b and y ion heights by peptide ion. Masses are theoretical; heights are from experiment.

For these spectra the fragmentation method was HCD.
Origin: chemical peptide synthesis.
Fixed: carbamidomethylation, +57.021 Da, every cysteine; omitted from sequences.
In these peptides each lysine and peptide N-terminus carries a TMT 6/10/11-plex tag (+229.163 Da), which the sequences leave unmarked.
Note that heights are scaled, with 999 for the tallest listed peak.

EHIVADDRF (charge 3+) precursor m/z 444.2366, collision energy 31
[248.639:120] "b2^2"; [305.182:40] "b3^2"; [322.187:90] "y2"; [359.213:190] "b1"; [437.214:260] "y3"; [496.272:999] "b2"
[552.241:80] "y4"; [609.356:120] "b3"; [623.278:360] "y5"; [722.347:340] "y6"; [835.431:30] "y7"

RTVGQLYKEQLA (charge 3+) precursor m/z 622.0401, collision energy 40
[193.639:58] "b1^2"; [203.139:217] "y2"; [244.163:72] "b2^2"; [322.208:217] "b4^2"; [386.237:999] "b5^2"; [442.779:347] "b6^2"
[524.311:333] "b7^2"; [643.409:290] "b4"; [689.401:290] "y10^2"; [702.940:347] "b8^2"; [739.924:87] "y11^2"; [767.461:724] "b9^2"
[771.467:478] "b5"; [817.498:492] "y5"; [831.491:333] "b10^2"; [884.552:261] "b6"; [980.561:275] "y6"; [1047.615:275] "b7"

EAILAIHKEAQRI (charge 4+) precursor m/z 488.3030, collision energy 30
[132.102:30] "y1"; [359.213:20] "b1"; [370.891:390] "y7^3"; [408.586:100] "y8^3"; [416.262:20] "y3"; [430.250:210] "b2"
[432.265:90] "y9^3"; [445.624:120] "b8^3"; [469.959:60] "y10^3"; [487.299:599] "y4"; [489.303:579] "b7^2"; [512.317:30] "b10^3"
[543.334:519] "b3"; [555.833:999] "y7^2"; [612.375:290] "y8^2"; [616.341:140] "y5"; [647.893:430] "y9^2"; [656.418:300] "b4"
[704.435:130] "y10^2"; [727.455:420] "b5"; [840.539:120] "b6"

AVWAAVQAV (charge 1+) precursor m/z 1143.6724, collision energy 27
[301.207:80] "b1"; [317.182:20] "y3"; [400.276:280] "b2"; [586.355:290] "b3"; [657.392:470] "b4"; [728.429:769] "b5"
[744.404:30] "y7"; [827.498:999] "b6"; [843.472:10] "y8"; [955.556:589] "b7"; [1026.593:500] "b8"

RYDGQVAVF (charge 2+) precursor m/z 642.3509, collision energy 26
[166.086:60] "y1"; [265.155:90] "y2"; [336.192:10] "y3"; [425.224:90] "b5^2"; [474.759:210] "b6^2"; [510.277:949] "b7^2"
[559.811:999] "b8^2"; [620.340:20] "y6"; [664.362:130] "b3"; [721.383:10] "b4"; [849.442:60] "b5"; [948.510:80] "b6"
[1019.547:230] "b7"; [1118.616:50] "b8"

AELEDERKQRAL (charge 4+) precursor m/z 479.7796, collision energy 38
[132.102:20] "y1"; [203.139:10] "y2"; [301.207:60] "b1"; [334.224:80] "y6^3"; [377.238:999] "y7^3"; [415.581:70] "y8^3"
[422.782:40] "y5^2"; [430.250:210] "b2"; [458.595:20] "y9^3"; [487.299:40] "y4"; [496.289:30] "y10^3"; [543.334:60] "b3"
[565.354:10] "y7^2"; [672.377:30] "b4"; [715.406:10] "b8^2"; [787.404:160] "b5"

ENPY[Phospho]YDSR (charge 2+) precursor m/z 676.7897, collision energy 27
[175.119:50] "y1"; [262.151:999] "y2"; [359.213:90] "b1"; [473.256:220] "b2"; [540.241:10] "y4"; [813.338:20] "b4"
[880.324:90] "y6"; [976.401:10] "b5"; [994.367:40] "y7"; [1091.428:380] "b6"; [1178.460:10] "b7"